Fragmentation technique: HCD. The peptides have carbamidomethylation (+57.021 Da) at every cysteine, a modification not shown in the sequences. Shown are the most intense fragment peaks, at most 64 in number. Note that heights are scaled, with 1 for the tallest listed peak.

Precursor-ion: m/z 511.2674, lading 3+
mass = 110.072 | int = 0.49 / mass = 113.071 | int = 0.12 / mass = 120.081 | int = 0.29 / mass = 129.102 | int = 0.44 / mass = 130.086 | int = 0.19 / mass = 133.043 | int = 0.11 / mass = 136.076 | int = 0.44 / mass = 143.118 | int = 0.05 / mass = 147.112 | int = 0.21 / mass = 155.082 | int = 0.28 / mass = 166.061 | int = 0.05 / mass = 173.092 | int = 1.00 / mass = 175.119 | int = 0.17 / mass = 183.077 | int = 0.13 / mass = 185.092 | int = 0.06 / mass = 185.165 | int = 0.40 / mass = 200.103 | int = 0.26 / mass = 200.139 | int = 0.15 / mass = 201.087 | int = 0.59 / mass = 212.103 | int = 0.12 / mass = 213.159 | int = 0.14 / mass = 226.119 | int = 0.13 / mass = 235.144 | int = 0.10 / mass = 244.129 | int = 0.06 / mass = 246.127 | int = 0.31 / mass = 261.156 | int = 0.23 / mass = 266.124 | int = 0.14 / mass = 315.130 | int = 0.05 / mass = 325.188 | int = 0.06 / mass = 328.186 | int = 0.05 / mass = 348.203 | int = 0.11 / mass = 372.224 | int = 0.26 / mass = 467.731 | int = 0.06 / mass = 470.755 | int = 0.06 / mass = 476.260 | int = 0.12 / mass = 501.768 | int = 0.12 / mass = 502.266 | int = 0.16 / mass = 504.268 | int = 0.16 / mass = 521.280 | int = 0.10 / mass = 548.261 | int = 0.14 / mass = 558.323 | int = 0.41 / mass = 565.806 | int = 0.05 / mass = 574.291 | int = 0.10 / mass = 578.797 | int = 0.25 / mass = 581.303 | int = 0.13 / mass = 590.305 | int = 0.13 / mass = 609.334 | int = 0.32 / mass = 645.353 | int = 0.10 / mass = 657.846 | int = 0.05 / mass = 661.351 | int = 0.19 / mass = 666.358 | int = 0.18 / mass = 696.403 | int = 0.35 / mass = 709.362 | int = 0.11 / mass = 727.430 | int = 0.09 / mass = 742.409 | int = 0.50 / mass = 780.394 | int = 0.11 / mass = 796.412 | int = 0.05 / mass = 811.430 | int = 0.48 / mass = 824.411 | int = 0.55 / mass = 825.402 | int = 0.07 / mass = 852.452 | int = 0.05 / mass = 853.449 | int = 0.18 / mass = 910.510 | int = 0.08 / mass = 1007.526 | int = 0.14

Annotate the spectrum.
a2 = 173.09 | b2 = 201.09 | y7 = 742.41 | imm(H) = 110.07 | y1-H2O = 129.10 | y5 = 558.32 | y11 2+ = 609.33 | y2 = 261.16 | y1 = 147.11 | y1-NH3 = 130.09 | y8-NH3 = 853.45 | y12 2+ = 666.36 | y9 2+ = 504.27 | y9 = 1007.53 | b2-H2O = 183.08 | int. PLHQ = 476.26 | int. PLH = 348.20 | y6 = 645.35 | int. NPL = 325.19 | y2-NH3 = 244.13 | y12-NH3 2+ = 657.85 | b3 = 315.13 | y8-H2O = 852.45

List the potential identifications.
AENPLHQPSPSLNK
Confidence in the match: 0.99

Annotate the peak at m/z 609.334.
That's y11 2+ at m/z 609.334, in other words the last 11 residues (PLHQPSPSLNK), charge 2+.